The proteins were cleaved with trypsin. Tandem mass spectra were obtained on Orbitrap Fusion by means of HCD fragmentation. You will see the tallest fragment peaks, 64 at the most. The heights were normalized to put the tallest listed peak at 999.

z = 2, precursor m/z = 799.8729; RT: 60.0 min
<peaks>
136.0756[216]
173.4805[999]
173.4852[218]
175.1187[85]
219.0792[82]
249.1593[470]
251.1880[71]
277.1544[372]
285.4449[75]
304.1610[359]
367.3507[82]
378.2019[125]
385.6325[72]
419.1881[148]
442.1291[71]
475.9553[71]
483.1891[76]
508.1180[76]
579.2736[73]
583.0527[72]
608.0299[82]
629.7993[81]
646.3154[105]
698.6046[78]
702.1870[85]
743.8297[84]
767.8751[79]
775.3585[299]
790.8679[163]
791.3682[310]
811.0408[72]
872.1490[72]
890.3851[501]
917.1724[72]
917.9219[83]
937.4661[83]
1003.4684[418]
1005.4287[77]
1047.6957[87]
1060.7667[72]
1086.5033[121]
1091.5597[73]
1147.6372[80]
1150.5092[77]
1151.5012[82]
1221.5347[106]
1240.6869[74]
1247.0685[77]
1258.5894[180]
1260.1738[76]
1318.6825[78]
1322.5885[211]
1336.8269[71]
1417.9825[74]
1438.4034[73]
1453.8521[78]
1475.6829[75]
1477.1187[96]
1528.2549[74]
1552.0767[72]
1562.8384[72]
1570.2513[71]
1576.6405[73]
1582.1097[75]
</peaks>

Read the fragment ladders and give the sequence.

A precursor at m/z 799.8729 with charge 2+ means a neutral mass of 1597.731 Da.

y series read C-terminus first; origin at water plus a proton (19.018):
y1 175.1187: +156.1009 = R
y2 304.1610: +129.0423 = E
y3 419.1881: +115.0271 = D
y5 646.3154: +227.1273 = tentatively A + R, or L/I + N, or Q + V, order unknown
y6 775.3585: +129.0431 = E
y7 890.3851: +115.0266 = D
y8 1003.4684: +113.0833 = L/I
y9 1150.5092: +147.0408 = M(+15.99)
y10 1221.5347: +71.0255 = A
y11 1322.5885: +101.0538 = T
Between the last y ion and the whole peptide (MH+): 276.15 = tentatively L/I + Y, order unknown

b ladder (N-terminus first), start = proton (1.007):
b2 277.1544: +276.1471 = tentatively L/I + Y, order unknown
b3 378.2019: +101.0475 = T

Result: (276.1471 Da)TAM[Oxidation]LDE(227.1273 Da)DER, incomplete where a mass is shown. Any L could be I.

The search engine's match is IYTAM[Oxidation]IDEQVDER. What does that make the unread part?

276.1471 = IY (calculated 276.147)
227.1273 = QV (calculated 227.127)
Whole peptide: calculated 1597.729 Da, measured 1597.731.

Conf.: 0.99
Labelled peaks: 136.0756: immonium Y, 175.1187: y1, 219.0792: int AM[Oxidation], 249.1593: a2, 277.1544: b2, 304.1610: y2, 378.2019: b3, 419.1881: y3, 483.1891: int YTAM[Oxidation], 646.3154: y5, 767.8751: precursor-CH4SO²⁺, 775.3585: y6, 790.8679: precursor-H2O²⁺, 791.3682: precursor-H2O²⁺+i, 890.3851: y7, 1003.4684: y8, 1086.5033: y9-CH4SO, 1150.5092: y9, 1221.5347: y10, 1258.5894: y11-CH4SO, 1322.5885: y11